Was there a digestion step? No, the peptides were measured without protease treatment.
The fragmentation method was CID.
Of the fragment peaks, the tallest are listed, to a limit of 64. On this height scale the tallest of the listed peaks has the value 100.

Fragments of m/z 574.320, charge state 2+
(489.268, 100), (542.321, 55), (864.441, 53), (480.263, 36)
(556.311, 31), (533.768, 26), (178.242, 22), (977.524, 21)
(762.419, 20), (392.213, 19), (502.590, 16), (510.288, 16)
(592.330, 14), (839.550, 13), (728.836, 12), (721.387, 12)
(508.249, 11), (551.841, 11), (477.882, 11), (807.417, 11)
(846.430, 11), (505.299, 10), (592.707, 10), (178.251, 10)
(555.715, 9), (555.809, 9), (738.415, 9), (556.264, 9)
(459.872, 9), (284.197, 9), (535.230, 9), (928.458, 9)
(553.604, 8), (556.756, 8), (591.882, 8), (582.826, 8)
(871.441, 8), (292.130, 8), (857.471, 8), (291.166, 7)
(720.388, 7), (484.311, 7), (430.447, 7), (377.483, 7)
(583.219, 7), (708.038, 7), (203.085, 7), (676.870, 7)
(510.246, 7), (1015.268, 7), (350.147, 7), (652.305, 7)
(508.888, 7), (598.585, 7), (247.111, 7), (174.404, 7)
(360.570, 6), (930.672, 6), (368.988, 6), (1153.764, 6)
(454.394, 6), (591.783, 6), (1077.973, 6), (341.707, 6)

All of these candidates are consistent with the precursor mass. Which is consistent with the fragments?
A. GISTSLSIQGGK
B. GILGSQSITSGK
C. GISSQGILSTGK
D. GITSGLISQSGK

GILGSQSITSGK (B). Compare the matched b and y ions: 2 for A, 12 for B, 4 for C and 4 for D.

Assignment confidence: 99%
Labelled peaks: 284.197 (b3+), 291.166 (y3+), 392.213 (y4+), 480.263 (y10-H2O++), 489.268 (y10++), 505.299 (y5+), 556.311 (b6+), 592.330 (y6+), 720.388 (y7+), 738.415 (b8-H2O+), 807.417 (y8+), 846.430 (y9-H2O+), 857.471 (b9+), 864.441 (y9+), 977.524 (y10+)